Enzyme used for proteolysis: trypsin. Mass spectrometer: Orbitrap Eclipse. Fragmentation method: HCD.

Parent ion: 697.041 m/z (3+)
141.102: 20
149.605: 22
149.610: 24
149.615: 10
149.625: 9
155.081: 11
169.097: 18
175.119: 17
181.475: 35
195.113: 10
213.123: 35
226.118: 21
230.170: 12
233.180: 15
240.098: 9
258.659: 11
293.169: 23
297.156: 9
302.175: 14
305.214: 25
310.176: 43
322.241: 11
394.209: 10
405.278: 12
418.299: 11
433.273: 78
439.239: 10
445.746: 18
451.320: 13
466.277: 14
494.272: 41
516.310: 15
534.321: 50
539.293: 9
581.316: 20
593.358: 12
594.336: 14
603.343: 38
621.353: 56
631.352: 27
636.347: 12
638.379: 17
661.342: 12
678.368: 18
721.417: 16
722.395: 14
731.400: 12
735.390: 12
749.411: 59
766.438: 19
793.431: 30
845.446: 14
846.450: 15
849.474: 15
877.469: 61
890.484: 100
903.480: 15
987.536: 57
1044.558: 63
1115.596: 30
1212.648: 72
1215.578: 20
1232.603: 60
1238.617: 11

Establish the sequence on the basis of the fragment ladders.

Precursor record: m/z 697.041 | charge 3+ | neutral mass 2088.101 Da.

y series, read from the C-terminus, starting from water plus a proton (19.018):
y2 213.123: +194.105 = tentatively P + P
y3 310.176: +97.053 = P
y4 466.277: +156.101 = R
y5 594.336: +128.059 = Q
y6 722.395: +128.059 = Q
y7 793.431: +71.036 = A
y8 890.484: +97.053 = P
y9 987.536: +97.052 = P
y10 1044.558: +57.022 = G
y11 1115.596: +71.038 = A
y12 1212.648: +97.052 = P
Intact peptide (MH+) less the final y ion: 876.46 = a gap, not read here

b series (read from the N-terminus; start 1.007, a proton):
b1 433.273: +432.266 = Q with the terminal +304.21
b2 534.321: +101.048 = T
b3 621.353: +87.032 = S
b4 749.411: +128.058 = Q
b5 877.469: +128.058 = Q

Partial sequence: [TMTpro]-QTSQQPAGPPAQQRP[194.105].

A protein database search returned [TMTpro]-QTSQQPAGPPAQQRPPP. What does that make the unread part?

194.105 = PP (calculated 194.106)
Its calculated mass is 2088.104 Da, and the precursor gives 2088.101.

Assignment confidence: very high
Fragment ions:
- 890.48: y8
- 433.27: b1
- 1212.65: y12
- 1044.56: y10
- 877.47: b5
- 749.41: b4
- 987.54: y9
- 621.35: b3
- 534.32: b2
- 310.18: y3
- 494.27: y9 2+
- 603.34: b3-H2O
- 213.12: y2
- 793.43: y7
- 1115.60: y11
- 305.21: intact tag
- 226.12: internal QP
- 141.10: internal PA-CO
- 581.32: internal PAQQR
- 169.10: internal PA
- 445.75: y8 2+
- 678.37: internal PPAQQR
- 721.42: a4
- 516.31: b2-H2O
- 849.47: a5
- 722.40: y6
- 594.34: y5
- 466.28: y4
- 405.28: a1
- 731.40: b4-H2O
- 593.36: a3
- 155.08: internal GP
- 394.21: internal PPAQ
- 195.11: y2-H2O
- 297.16: internal QPA